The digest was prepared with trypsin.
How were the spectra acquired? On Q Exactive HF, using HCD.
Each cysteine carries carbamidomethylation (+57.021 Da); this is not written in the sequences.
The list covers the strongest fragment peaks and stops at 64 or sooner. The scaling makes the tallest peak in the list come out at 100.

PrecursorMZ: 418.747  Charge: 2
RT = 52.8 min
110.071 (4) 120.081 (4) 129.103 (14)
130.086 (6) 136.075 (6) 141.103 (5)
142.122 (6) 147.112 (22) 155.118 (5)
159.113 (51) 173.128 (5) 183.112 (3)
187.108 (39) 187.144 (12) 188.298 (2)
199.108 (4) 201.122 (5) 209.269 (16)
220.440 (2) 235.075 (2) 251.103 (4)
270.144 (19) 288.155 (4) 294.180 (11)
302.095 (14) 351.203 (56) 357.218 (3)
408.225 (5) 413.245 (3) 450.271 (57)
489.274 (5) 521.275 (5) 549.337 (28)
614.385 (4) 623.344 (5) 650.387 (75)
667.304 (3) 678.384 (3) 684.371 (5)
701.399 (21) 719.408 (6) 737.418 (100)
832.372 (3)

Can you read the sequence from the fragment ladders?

Given a precursor m/z of 418.747 and a charge of 2+, the neutral mass equals 835.479 Da.

y series, read from the C-terminus, starting from water plus a proton (19.018):
y1 147.112: +128.094 = K
y2 294.180: +147.068 = F
y3 351.203: +57.023 = G
y4 450.271: +99.068 = V
y5 549.337: +99.066 = V
y6 650.387: +101.050 = T
y7 737.418: +87.031 = S
Last y -> MH+ (whole peptide): 99.07 = V

Beginning at a proton (1.007), read the b ions from the N-terminus:
b2 187.108: +186.101 = a gap that may be S + V (this step gives no order)
b3 288.155: +101.047 = T

matched_peptide = VSTVVGFK; calculated_mass = 835.480 Da.

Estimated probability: 99%
Labelled peaks: 120.08 (immonium F); 129.10 (y1-H2O); 130.09 (y1-NH3); 147.11 (y1); 159.11 (a2); 173.13 (internal TV-CO); 183.11 (internal TV-H2O); 187.11 (b2); 201.12 (internal TV); 270.14 (b3-H2O); 288.16 (b3); 294.18 (y2); 351.20 (y3); 450.27 (y4); 549.34 (y5); 650.39 (y6); 719.41 (y7-H2O); 737.42 (y7)